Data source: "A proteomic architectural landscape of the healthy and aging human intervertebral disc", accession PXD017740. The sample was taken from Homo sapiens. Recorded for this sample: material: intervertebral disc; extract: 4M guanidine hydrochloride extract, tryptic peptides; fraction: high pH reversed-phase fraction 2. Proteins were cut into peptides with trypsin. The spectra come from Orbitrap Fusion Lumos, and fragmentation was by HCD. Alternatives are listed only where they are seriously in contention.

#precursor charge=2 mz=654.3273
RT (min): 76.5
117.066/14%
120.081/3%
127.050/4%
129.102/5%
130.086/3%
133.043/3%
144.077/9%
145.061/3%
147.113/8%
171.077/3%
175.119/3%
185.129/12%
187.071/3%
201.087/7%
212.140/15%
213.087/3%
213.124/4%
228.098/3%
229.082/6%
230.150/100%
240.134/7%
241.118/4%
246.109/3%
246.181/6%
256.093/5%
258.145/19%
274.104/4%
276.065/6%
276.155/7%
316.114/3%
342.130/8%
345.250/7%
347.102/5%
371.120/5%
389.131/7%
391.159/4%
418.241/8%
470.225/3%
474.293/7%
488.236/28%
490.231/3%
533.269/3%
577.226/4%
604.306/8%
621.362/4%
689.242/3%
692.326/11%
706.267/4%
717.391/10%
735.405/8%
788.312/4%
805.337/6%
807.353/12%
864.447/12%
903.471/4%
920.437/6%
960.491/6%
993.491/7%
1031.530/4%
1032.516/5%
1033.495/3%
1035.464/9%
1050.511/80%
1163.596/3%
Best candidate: (cam)-SLGEENFEVVK (possible)
Observed mass: 1306.640 Da
Peak assignments: 230.15 a2 | 1050.51 y9 | 258.15 b2 | 117.07 a1 | 864.45 y7 | 717.39 y6-H2O | 147.11 y1 | 735.41 y6 | 993.49 y8 | 240.13 b2-H2O | 345.25 y3 | 474.29 y4 | 246.18 y2 | 129.10 y1-H2O | 621.36 y5 | 391.16 int. ENF | 1163.60 y10 | 130.09 y1-NH3 | 187.07 int. GE | 120.08 immonium F | 145.06 b1 | 490.23 int. NFEV | 316.11 int. GEE